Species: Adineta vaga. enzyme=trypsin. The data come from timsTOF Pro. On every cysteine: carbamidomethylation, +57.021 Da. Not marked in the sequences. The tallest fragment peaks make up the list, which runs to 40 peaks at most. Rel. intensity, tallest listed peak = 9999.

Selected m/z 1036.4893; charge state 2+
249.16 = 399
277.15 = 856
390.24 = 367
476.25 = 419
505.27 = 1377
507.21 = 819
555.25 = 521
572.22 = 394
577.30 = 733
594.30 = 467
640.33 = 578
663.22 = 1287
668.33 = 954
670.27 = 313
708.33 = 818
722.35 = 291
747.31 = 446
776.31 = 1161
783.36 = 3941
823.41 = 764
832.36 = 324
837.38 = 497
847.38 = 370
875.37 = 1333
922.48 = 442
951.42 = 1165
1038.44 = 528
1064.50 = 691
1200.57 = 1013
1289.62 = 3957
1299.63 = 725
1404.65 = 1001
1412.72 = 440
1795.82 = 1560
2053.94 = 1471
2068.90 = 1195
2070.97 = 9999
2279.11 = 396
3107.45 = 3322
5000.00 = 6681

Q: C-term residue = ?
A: Arginine, symbol R.

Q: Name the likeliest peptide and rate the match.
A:
1. YIIDYDPQLNEMTTEAR (prob. 0.99)

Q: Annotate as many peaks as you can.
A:
1289.62  y11
783.36  b6
1795.82  y15
505.27  b4
951.42  y8
1404.65  y12
668.33  b5
277.15  b2
507.21  internal IDYD
708.33  y6
577.30  y5
1064.50  y9
640.33  a5
837.38  y7
476.25  y4
249.16  a2
390.24  b3

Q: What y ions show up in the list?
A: y4, y5, y6, y7, y8, y9, y11, y12 and y15.

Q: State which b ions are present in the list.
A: b2, b3, b4, b5 and b6.

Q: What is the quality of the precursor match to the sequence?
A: Calculated m/z 1036.4857 implies an error of +3.5 ppm.

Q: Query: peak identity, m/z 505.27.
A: m/z 505.27 is due to b4, that is, the first 4 residues (YIID), charge 1+.